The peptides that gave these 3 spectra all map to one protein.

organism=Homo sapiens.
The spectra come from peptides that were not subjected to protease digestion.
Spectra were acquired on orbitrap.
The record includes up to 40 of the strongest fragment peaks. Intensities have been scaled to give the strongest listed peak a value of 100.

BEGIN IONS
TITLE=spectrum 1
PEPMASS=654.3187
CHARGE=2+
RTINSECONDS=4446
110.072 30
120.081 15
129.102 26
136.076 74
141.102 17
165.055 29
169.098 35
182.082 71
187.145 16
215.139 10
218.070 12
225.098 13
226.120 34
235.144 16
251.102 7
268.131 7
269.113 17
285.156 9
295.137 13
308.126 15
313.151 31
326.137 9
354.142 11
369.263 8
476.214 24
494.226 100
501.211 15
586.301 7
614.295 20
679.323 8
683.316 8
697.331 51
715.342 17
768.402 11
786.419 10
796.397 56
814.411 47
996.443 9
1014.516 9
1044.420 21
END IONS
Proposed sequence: HSEFLTVPAGSY (99%)
Peak annotations: 182.082 = y1, 269.113 = y2, 326.137 = y3, 494.226 = y5, 225.098 = b2, 354.142 = b3, 501.211 = b4, 614.295 = b5, 715.342 = b6, 814.411 = b7, 251.102 = y2-H2O, 308.126 = y3-H2O, 476.214 = y5-H2O, 697.331 = b6-H2O, 796.397 = b7-H2O, 586.301 = a5, 786.419 = a7, 141.102 = internal PA-CO, 169.098 = internal PA, 187.145 = internal LT-CO, 215.139 = internal LT, 226.120 = internal PAG, 313.151 = internal PAGS, 110.072 = immonium H, 120.081 = immonium F, 136.076 = immonium Y

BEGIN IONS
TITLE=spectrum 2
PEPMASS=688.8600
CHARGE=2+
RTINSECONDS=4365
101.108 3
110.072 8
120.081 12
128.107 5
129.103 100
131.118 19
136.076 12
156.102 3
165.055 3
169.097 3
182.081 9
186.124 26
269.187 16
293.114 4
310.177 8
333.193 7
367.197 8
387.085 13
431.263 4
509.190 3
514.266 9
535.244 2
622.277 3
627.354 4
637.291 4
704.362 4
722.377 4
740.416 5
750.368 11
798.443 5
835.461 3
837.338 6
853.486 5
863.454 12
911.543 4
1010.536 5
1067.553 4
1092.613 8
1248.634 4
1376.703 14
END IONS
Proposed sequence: KSYEEIIFGKY (99%)
Peak annotations: 182.081 = y1, 310.177 = y2, 367.197 = y3, 514.266 = y4, 627.354 = y5, 1248.634 = y10, 637.291 = b5, 750.368 = b6, 863.454 = b7, 1010.536 = b8, 1067.553 = b9, 101.108 = a1, 722.377 = a6, 835.461 = a7, 333.193 = internal FGK, 509.190 = internal SYEE, 535.244 = internal YEEI, 120.081 = immonium F, 136.076 = immonium Y

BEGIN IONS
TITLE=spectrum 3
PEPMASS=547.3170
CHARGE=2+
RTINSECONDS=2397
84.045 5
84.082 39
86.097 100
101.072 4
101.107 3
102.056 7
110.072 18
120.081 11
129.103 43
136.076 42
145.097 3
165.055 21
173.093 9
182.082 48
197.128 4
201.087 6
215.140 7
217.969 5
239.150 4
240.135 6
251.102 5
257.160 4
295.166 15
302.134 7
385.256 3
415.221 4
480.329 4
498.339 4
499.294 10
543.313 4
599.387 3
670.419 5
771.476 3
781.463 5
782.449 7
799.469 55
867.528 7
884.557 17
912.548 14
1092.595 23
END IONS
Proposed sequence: KQKITAEIY (99%)
Peak annotations: 182.082 = y1, 295.166 = y2, 257.160 = b2, 385.256 = b3, 498.339 = b4, 599.387 = b5, 670.419 = b6, 799.469 = b7, 912.548 = b8, 239.150 = b2-H2O, 240.135 = b2-NH3, 480.329 = b4-H2O, 781.463 = b7-H2O, 782.449 = b7-NH3, 101.107 = a1, 771.476 = a7, 884.557 = a8, 145.097 = internal TA-CO, 173.093 = internal TA, 197.128 = internal IT-H2O, 201.087 = internal AE, 215.140 = internal IT, 302.134 = internal TAE, 415.221 = internal ITAE, 84.045 = immonium E-H2O, 84.082 = immonium K-NH3, 86.097 = immonium L/I, 101.072 = immonium Q, 102.056 = immonium E, 136.076 = immonium Y

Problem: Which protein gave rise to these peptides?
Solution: Transcription factor HIVEP2 (HIVEP2, P31629).